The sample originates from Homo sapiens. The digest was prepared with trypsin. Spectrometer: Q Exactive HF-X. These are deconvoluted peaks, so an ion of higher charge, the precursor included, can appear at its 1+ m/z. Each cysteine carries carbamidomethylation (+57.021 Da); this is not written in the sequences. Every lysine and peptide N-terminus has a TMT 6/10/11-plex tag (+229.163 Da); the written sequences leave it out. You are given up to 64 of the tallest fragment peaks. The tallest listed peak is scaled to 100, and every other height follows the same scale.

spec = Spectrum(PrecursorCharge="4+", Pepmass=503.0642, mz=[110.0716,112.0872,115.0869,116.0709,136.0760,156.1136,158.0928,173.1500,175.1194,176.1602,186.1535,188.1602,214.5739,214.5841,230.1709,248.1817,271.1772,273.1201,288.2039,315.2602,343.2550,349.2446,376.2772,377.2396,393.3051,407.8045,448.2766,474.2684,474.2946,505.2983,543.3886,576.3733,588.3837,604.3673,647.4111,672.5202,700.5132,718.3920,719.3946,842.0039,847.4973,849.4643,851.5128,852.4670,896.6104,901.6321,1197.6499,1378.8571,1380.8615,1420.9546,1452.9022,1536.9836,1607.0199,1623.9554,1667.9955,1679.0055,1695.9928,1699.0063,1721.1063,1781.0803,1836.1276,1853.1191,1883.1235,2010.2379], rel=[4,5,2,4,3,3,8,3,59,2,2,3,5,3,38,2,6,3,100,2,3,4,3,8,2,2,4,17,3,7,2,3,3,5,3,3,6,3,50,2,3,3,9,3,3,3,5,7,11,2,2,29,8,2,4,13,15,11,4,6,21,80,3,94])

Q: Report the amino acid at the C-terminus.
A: The residue is arginine (R).

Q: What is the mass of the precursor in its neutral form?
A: That works out to 2008.228 Da: (m/z − 1.00728) × 4.

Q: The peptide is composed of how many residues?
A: 11 residues.

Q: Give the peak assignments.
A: 112.0872 immonium R-NH3; 136.0760 immonium Y; 158.0928 y1-NH3; 175.1194 y1; 230.1709 whole tag; 273.1201 y2-NH3; 315.2602 a1; 343.2550 b1; 474.2684 y4; 672.5202 a2; 700.5132 b2; 1420.9546 b6; 1607.0199 b8

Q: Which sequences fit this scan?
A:
- LKISYKDALDR [0.98]

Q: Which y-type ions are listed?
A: y1 and y4.

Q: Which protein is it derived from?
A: Plectin (PLEC, Q15149), residues 4579 to 4589.

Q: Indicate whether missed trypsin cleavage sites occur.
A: 2 (after K2 and K6).

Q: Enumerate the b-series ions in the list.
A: b1, b2, b6 and b8.